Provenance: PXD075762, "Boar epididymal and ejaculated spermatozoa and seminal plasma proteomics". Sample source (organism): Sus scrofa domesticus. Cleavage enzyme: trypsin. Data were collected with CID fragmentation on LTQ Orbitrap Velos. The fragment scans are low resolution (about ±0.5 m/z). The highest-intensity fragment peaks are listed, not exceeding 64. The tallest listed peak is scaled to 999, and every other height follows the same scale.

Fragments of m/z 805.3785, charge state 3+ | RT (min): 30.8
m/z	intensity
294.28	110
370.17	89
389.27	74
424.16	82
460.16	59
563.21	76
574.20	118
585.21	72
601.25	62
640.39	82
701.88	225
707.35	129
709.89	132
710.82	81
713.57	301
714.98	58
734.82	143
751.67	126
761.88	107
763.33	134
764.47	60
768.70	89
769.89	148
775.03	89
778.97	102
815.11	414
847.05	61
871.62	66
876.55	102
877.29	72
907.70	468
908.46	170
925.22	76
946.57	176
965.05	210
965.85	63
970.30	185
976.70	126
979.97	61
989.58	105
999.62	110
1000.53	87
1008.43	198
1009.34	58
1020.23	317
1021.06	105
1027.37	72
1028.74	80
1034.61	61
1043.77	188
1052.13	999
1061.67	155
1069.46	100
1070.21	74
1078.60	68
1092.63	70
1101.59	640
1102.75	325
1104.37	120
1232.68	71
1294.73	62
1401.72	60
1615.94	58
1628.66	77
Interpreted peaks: y7 = 989.58 | y8 +D = 1104.37 | y9 +K = 1232.68 | y11²⁺ +AD = 709.89 | y13 +PL = 1628.66 | y13²⁺ = 815.11 | y15²⁺ +GK = 907.70 | y16²⁺ +D = 965.05 | y17²⁺ +S = 1008.43 | y18²⁺ +S = 1052.13 | y19²⁺ +V = 1101.59 | y19³⁺ = 734.82 | b6 = 601.25 | b14²⁺ = 713.57 | y17-H2O²⁺ = 999.62 | y19-H2O²⁺ = 1092.63 | b7-H2O = 640.39 | y2 or b3-H2O = 294.28 | y18³⁺ or b19-H2O³⁺ = 701.88
Top candidate: VLVSSDGKPLADKDYC(+57.02)NEEM(+15.99)K
Probability: 0.99
Calculated monoisotopic mass: 2413.1141 Da; Error: -0.2 ppm; Bond coverage: 10 of 20; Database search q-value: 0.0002; Protein match: Inactive ribonuclease-like protein 9 (RNASE9, A0A8D0YG19)